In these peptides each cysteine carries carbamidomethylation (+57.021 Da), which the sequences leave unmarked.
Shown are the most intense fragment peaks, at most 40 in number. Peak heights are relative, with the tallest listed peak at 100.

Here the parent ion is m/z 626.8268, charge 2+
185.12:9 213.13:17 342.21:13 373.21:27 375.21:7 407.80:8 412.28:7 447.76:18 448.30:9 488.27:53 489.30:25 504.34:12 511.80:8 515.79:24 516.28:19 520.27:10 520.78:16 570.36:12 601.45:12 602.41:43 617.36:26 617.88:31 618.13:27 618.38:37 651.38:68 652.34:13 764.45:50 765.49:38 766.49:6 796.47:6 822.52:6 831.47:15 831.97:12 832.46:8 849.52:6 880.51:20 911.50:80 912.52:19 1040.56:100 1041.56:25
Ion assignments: a2 at 185.12, b2 at 213.13, b3 at 342.21, y3 at 373.21, y4 at 488.27, b4 at 489.30, y8-H2O 2+ at 511.80, y8 2+ at 520.78, y9 2+ at 570.36, b5 at 602.41, prec-H2O 2+ at 617.88, y5 at 651.38, y5 13C at 652.34, y6 at 764.45, b7 at 880.51, y7 at 911.50, y7 13C at 912.52, y8 at 1040.56, y8 13C at 1041.56
Hits: {"LVQ[Deamidated]FIYDPEK": 0.99}
Theoretical neutral mass: 1251.6387 Da; Error: +0.3 ppm; Share of listed intensity explained: 67%; Bonds covered: 7 of 9; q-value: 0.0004; Organism: Acidithiobacillus caldus

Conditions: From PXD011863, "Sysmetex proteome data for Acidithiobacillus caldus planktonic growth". The sample was taken from Acidithiobacillus caldus. The protease here was trypsin. Instrument | LTQ Orbitrap Elite. Fragments were measured at unit resolution, so match them within 0.5 m/z.